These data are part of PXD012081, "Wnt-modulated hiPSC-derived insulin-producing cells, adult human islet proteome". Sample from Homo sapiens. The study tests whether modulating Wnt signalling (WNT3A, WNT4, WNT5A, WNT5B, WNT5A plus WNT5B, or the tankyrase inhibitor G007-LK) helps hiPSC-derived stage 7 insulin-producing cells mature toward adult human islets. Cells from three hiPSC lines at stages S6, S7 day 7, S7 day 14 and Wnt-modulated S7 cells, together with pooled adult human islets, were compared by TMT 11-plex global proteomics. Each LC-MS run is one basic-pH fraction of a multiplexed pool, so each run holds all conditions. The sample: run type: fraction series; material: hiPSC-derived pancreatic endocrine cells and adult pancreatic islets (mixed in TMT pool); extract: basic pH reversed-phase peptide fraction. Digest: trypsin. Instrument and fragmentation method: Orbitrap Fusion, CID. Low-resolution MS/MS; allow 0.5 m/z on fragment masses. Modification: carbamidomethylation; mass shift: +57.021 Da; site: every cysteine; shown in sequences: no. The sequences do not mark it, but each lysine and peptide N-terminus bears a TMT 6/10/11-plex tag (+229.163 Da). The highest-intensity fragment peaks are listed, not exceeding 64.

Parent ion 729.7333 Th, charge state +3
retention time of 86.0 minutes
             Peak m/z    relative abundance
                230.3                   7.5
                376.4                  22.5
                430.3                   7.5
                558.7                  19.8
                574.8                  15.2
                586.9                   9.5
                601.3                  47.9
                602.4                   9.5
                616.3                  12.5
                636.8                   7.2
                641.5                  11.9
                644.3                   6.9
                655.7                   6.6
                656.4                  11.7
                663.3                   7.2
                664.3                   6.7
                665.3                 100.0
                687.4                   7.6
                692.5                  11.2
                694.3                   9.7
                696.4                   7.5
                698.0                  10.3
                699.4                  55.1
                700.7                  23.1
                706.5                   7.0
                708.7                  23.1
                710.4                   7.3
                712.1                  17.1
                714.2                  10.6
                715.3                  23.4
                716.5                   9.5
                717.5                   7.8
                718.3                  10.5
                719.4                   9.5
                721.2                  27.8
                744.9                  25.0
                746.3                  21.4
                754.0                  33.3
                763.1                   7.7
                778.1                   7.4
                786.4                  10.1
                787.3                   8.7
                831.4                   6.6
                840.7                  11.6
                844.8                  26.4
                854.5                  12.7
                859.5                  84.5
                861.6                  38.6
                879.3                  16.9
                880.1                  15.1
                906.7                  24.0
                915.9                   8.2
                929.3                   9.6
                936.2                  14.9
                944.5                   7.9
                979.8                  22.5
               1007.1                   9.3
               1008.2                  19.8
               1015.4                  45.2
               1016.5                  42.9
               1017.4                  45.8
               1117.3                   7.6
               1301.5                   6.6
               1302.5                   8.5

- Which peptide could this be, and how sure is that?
  SLGEQDQMTLRPPEK
Certainty: 0.99
Other candidates: none

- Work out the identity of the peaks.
  376.4 (y1), 430.3 (b2), 586.9 (y13 3+), 601.3 (y8 2+ or b9-H2O 2+), 616.3 (b4), 665.3 (y9 2+), 699.4 (y4), 744.9 (b11 2+), 786.4 (y11 2+), 831.4 (a6), 859.5 (b6), 906.7 (b14 2+), 936.2 (y14 2+)

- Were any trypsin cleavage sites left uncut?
  No, none.

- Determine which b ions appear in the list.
  b2, b4, b6, b11 and b14.

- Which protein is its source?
  Nestin (NES, P48681), residues 768 to 782.